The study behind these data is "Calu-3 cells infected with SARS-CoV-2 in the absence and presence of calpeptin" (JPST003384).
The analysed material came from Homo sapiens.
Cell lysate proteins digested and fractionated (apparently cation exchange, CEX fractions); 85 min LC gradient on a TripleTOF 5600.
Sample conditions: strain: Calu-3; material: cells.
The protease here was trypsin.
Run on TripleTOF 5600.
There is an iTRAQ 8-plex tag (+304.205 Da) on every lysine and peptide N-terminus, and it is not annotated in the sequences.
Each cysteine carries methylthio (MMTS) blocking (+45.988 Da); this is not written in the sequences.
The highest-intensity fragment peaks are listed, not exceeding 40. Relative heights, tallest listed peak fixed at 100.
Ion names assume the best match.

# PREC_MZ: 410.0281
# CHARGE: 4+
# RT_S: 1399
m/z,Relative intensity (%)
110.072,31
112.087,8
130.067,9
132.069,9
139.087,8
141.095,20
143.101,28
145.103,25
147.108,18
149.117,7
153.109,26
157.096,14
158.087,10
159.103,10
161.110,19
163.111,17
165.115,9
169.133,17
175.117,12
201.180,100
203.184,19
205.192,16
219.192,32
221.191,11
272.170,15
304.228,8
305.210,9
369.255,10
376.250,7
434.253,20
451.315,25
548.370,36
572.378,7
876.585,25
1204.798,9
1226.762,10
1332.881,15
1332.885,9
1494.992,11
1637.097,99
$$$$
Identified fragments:
369.255  b1++
451.315  y1+
548.370  y2+
1637.097  precursor+
Assignment: KPALAPK (prob. 0.35); KPAIAPK (prob. 0.35); anything else (prob. 0.30)